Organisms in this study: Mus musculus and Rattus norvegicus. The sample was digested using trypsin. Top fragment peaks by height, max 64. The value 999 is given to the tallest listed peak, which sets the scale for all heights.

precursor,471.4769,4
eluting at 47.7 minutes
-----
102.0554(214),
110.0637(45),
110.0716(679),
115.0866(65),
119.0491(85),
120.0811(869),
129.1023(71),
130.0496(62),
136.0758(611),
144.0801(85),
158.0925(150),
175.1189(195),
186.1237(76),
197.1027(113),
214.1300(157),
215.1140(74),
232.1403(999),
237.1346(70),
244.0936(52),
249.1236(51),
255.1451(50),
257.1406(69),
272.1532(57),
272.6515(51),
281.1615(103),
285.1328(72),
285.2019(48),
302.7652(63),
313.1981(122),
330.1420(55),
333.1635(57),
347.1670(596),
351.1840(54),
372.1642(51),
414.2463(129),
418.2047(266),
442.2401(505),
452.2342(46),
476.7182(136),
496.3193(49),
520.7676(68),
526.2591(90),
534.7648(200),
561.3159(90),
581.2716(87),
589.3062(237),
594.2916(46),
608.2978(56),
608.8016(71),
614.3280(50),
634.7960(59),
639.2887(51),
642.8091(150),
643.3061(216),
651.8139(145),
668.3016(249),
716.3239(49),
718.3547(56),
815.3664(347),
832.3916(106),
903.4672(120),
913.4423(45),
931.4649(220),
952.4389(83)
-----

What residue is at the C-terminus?
R (arginine).

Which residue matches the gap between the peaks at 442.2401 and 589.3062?
Delta = 147.0661; match: phenylalanine (F) (residue mass 147.0684).

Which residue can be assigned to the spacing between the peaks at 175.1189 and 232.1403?
Subtraction gives 57.0214, which matches the residue mass of glycine (G) (57.0215).

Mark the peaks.
* 175.1189 = y1 +R
* 232.1403 = y2 +G
* 347.1670 = y3 +D
* 418.2047 = y4 +A
* 581.2716 = y5 +Y
* 668.3016 = y6 +S
* 815.3664 = y7 +F
* 952.4389 = y8 +H
* 476.7182 = y8^2+
* 913.4423 = y15^2+
* 214.1300 = b2 +GR
* 313.1981 = b3 +V
* 442.2401 = b4 +E
* 589.3062 = b5 +F
* 718.3547 = b6 +E
* 832.3916 = b7 +N
* 931.4649 = b8 +V
* 534.7648 = b9^2+ +H
* 608.2978 = b10^2+ +F
* 651.8139 = b11^2+ +S
* 158.0925 = y1-NH3
* 215.1140 = y2-NH3
* 330.1420 = y3-NH3
* 639.2887 = y11-NH3^2+
* 197.1027 = b2-NH3
* 642.8091 = b11-H2O^2+
* 643.3061 = b11-NH3^2+
* 285.2019 = a3
* 414.2463 = a4
* 561.3159 = a5
* 903.4672 = a8
* 237.1346 = internal VH
* 244.0936 = internal EN
* 257.1406 = internal HF-CO
* 285.1328 = internal HF
* 372.1642 = internal HFS
* 102.0554 = Imm-E
* 110.0716 = Imm-H
* 120.0811 = Imm-F
* 136.0758 = Imm-Y
* 608.8016 = b10^2+ iso1

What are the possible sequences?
{"GRVEFENVHFSYADGR": "99%"}

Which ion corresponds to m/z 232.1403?
The ion observed at m/z 232.1403 is y2. It represents the last 2 residues (GR), charge 1+.

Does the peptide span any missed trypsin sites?
1, located after R2.

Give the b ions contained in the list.
b2, b3, b4, b5, b6, b7, b8, b9, b10 and b11.